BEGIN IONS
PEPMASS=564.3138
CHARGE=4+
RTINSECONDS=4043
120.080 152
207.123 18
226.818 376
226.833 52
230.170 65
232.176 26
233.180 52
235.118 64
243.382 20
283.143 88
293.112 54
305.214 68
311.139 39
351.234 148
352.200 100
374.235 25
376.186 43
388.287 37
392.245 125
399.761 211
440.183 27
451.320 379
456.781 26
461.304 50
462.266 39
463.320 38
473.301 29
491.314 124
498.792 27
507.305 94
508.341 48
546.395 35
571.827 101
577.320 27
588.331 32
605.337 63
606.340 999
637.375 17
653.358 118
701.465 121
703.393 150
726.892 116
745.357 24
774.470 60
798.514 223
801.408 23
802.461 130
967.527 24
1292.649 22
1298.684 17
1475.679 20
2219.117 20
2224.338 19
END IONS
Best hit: (+304.21)-SVDPVFYETNPHLK(+304.21) (confident, 99%)
Mods: a TMTpro tag on the N-terminus and a TMTpro tag on K14; Calculated monoisotopic mass: 2253.2291 Da; Mass error: -1.3 ppm; Explained intensity: 76%; Cleavages seen: 12 of 13; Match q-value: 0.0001; Protein: Adenylate cyclase, putative (cyaB, Q6MRJ8); Precursor neutral mass: 2253.226 Da; Order not shown by the fragments: H12-L13
Peak annotations: {"b_3": 606.340, "y_1": 451.320, "y_4": 798.514, "y_4^2": 399.761, "imm(F)": 120.080, "b_4": 703.393, "y_3^2": 351.234, "b_5": 802.461, "b_1": 392.245, "b_2": 491.314, "y_3": 701.465, "y_8^2": 653.358, "y_9^2": 726.892, "y_7^2": 571.827, "y_6^2": 507.305, "int FY-CO": 283.143, "intact tag": 305.214, "int PH": 235.118, "a_5": 774.470, "int YE": 293.112, "int FY": 311.139, "a_2": 463.320, "y_2-H2O": 546.395, "b_3-H2O": 588.331, "b_2-H2O": 473.301, "int FYE": 440.183, "y_6-NH3^2": 498.792, "y_5^2": 456.781, "int PH-CO": 207.123}

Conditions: This sample is of Bdellovibrio bacteriovorus HD100 origin. Experimental condition: strain: HD100 and K-12 MG1655; material: cell pellet; genotype: wild type; medium: Ca/HEPES buffer. Proteins were cut into peptides with trypsin. Measured on Orbitrap Fusion Lumos.